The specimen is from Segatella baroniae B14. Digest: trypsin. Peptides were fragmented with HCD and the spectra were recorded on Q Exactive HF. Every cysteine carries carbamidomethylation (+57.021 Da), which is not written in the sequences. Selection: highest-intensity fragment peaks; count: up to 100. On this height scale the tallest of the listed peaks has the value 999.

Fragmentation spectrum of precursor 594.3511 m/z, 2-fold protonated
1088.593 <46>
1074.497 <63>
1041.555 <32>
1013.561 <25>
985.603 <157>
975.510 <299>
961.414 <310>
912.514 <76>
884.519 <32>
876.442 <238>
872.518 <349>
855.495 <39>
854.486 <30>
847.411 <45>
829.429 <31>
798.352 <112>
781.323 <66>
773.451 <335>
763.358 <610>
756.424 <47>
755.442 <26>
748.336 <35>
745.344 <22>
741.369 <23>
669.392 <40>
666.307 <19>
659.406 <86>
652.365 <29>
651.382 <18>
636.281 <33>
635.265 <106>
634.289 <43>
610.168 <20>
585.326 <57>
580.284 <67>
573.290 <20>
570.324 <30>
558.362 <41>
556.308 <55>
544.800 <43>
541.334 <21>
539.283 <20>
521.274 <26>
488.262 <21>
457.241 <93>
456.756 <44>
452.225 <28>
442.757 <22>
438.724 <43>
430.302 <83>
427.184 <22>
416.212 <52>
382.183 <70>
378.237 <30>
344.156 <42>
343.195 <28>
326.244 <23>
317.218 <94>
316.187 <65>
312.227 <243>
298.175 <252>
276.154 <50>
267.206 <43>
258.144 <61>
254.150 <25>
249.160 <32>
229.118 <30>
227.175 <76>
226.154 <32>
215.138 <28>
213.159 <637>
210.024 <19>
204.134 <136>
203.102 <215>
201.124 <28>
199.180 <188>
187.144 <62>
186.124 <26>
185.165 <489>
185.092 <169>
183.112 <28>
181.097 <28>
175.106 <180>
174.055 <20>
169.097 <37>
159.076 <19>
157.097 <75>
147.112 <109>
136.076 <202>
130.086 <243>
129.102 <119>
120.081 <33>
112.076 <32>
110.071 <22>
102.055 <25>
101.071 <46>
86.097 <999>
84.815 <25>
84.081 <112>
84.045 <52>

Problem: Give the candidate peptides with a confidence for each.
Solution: {"TTIVNTQLLGK": "near certain, 99%"}

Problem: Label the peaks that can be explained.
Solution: Q-NH3 immonium 84.045; K-NH3 immonium 84.081; L/I immonium 86.097; Q immonium 101.071; y(1)-H2O 129.102; y(1)-NH3 130.086; y(1) 147.112; a(2) 175.106; b(2)-H2O 185.092; y(2)-H2O 186.124; b(2) 203.102; y(2) 204.134; b(3)-H2O 298.175; b(3) 316.187; y(3) 317.218; internal TQL 343.195; internal NTQ 344.156; y(4) 430.302; internal NTQL 457.241; y(5)-NH3 541.334; y(5) 558.362; y(6) 659.406; y(7)-H2O 755.442; y(7)-NH3 756.424; y(7) 773.451; y(8)-NH3 855.495; y(8) 872.518; y(9) 985.603

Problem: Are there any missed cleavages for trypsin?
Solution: It has none.